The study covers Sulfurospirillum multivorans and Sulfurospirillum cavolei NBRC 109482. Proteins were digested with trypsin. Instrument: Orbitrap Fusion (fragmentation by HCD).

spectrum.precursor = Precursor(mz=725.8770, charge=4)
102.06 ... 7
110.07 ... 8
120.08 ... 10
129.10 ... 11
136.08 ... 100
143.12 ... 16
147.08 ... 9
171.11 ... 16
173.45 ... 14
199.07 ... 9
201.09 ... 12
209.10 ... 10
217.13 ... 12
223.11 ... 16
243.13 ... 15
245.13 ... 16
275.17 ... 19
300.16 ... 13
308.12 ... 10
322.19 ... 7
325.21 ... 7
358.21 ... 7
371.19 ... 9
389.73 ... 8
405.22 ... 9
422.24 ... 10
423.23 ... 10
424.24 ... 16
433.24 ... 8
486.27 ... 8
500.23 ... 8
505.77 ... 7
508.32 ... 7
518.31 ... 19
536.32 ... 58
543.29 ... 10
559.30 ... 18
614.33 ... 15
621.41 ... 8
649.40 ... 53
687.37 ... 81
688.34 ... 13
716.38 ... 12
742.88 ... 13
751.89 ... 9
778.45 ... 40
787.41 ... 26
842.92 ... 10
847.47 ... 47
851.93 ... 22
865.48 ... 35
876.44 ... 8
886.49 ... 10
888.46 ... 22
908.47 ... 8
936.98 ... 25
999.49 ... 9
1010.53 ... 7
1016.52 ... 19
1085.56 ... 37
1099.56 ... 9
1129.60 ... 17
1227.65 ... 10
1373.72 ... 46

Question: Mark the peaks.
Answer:
y1: 147.08
y2: 275.17
y3: 422.24
y4: 559.30
y5: 688.34
y6: 787.41
y7: 888.46
y8: 1016.52
y9: 1129.60
y11: 1373.72
y11^2+: 687.37
y12^2+: 751.89
y14^2+: 851.93
y15^2+: 908.47
y16^2+: 936.98
b2: 209.10
b3: 322.19
b4: 423.23
b5: 536.32
b6: 649.40
b6^2+: 325.21
b7: 778.45
b7^2+: 389.73
b8: 865.48
b8^2+: 433.24
b10: 1085.56
b10^2+: 543.29
y8-NH3: 999.49
y12-H2O^2+: 742.88
y14-H2O^2+: 842.92
b4-H2O: 405.22
b5-H2O: 518.31
b8-H2O: 847.47
b8-H2O^2+: 424.24
b9-H2O: 1010.53
b9-H2O^2+: 505.77
a5: 508.32
a6: 621.41
int(GL-CO): 143.12
int(GL): 171.11
int(EA): 201.09
int(PF-CO): 217.13
int(LE): 243.13
int(PF): 245.13
int(GLE): 300.16
int(SYG): 308.12
int(PFL): 358.21
int(GLEA): 371.19
int(PFLQ): 486.27
imm. E: 102.06
imm. H: 110.07
imm. F: 120.08
imm. Y: 136.08

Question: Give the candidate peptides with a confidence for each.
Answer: HALTLLESYGLEAEPFLQTVEHFKQ, probability 0.99

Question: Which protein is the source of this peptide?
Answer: Signal transduction hydrolase (SMUL_1102, A0AA86DXR6, Sulfurospirillum multivorans), residues 246 to 270.